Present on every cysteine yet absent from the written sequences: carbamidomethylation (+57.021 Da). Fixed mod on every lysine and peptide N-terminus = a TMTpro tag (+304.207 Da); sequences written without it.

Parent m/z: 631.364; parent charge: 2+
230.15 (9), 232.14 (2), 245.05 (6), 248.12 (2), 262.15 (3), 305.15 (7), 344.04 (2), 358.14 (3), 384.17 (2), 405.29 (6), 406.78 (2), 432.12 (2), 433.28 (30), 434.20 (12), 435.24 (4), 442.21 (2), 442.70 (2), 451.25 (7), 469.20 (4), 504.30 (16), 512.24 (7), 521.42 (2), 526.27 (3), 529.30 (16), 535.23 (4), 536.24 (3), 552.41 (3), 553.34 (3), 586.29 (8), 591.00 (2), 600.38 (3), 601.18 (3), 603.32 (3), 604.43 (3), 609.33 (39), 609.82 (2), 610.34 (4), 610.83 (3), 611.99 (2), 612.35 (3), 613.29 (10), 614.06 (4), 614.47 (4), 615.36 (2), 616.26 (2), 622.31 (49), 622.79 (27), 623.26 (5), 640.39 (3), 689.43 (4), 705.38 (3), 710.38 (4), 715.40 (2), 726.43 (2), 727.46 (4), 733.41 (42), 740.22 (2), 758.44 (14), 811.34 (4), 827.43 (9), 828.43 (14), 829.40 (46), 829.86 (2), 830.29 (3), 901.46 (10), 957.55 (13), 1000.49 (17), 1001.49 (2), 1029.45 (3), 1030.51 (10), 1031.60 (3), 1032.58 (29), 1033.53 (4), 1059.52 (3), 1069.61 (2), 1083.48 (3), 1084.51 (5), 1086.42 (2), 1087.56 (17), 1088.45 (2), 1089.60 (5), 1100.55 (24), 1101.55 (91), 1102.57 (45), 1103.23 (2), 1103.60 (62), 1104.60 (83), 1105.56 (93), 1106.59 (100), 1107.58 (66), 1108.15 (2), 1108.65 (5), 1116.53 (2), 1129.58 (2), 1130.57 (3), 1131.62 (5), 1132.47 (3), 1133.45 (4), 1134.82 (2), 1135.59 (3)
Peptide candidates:
* QAQTPAVSR	high, 99%
Modified residues: only the fixed ones | Elemental formula: C47[13C]7H93N15[15N]2O17 | Matched intensity: 25% | Bond coverage: 6 of 8 | Neutral mass: 1260.713 Da
Annotation:
262.15 y2+
405.29 a1+
433.28 b1+
504.30 b2+
512.24 y5-NH3+
529.30 y5+
604.43 a3+
612.35 y6-H2O+
613.29 y6-NH3+
622.31 parent-H2O++
705.38 a4+
715.40 b4-H2O+
733.41 b4+
758.44 y7+
811.34 y8-H2O+
829.40 y8+
901.46 b6+
1000.49 b7+
1001.49 b7+ M+1
1069.61 b8-H2O+
1087.56 b8+
1088.45 b8+ M+1

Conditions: Taxon: Streptomyces formicae. Experimental condition: material: whole-cell biomass; medium: SFM agar; time: 5 days growth. Proteolysis: trypsin. Instrument: Orbitrap Eclipse (fragmentation by CID). The fragment scans are low resolution (about ±0.5 m/z).